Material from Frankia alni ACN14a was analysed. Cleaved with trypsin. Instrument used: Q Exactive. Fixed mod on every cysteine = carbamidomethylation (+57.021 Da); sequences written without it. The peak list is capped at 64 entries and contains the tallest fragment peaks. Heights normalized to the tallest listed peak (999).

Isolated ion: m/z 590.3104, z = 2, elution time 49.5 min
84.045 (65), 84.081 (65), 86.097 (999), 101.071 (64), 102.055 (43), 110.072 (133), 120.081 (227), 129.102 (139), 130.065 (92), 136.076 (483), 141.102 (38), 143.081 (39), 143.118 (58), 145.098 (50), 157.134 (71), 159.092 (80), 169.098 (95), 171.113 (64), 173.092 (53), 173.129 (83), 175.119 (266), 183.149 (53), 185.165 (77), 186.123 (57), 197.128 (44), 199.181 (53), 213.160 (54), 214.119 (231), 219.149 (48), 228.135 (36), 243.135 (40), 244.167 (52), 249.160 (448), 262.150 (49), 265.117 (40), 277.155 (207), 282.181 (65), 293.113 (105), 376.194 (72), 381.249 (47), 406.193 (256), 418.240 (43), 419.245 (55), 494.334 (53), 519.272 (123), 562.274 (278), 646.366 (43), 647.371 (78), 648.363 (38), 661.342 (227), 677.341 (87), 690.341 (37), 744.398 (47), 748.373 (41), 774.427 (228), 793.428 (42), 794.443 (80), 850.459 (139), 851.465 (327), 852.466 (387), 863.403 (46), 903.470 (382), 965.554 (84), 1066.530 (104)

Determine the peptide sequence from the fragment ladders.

The precursor appears at m/z 590.3104 with charge 2+; its neutral mass is 1178.606 Da.

Here is the y series, read from the C-terminus and starting from water plus a proton (19.018):
y1 175.119: +156.101 = R
y2 262.150: +87.031 = S
y3 376.194: +114.044 = N
y4 562.274: +186.080 = W
y5 661.342: +99.068 = V
y6 774.427: +113.085 = L/I
y7 903.470: +129.043 = E
y8 1066.530: +163.060 = Y
Subtracting the last y ion from MH+: 113.08 = L/I

b ions in order from the N-terminus, measured from a proton (1.007):
b2 277.155: +276.148 = a gap consistent with L/I + Y
b3 406.193: +129.038 = E

The matching peptide is IYELVWNSR; 1178.608 Da is its calculated mass. The steps do not tell L from I, so the letters chosen there are not shown by the ladders.

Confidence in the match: 99%
Ion assignments:
| m/z | ion |
|---|---|
| 86.10 | Imm-L/I |
| 136.08 | Imm-Y |
| 249.16 | a2 |
| 903.47 | y7 |
| 562.27 | y4 |
| 175.12 | y1 |
| 406.19 | b3 |
| 774.43 | y6 |
| 661.34 | y5 |
| 277.16 | b2 |
| 293.11 | YE internal |
| 1066.53 | y8 |
| 159.09 | Imm-W |
| 185.17 | LV-CO internal |
| 376.19 | y3 |
| 84.05 | Imm-E-H2O |
| 213.16 | LV internal |
| 262.15 | y2 |
| 102.06 | Imm-E |
| 243.14 | EL internal |
| 265.12 | YE-CO internal |
Looks chimeric with: STTGADFDLDASAIACR, charge 3, m/z 590.94; its peaks: y4 519.27, y6 677.34, y7 748.37, y8 863.40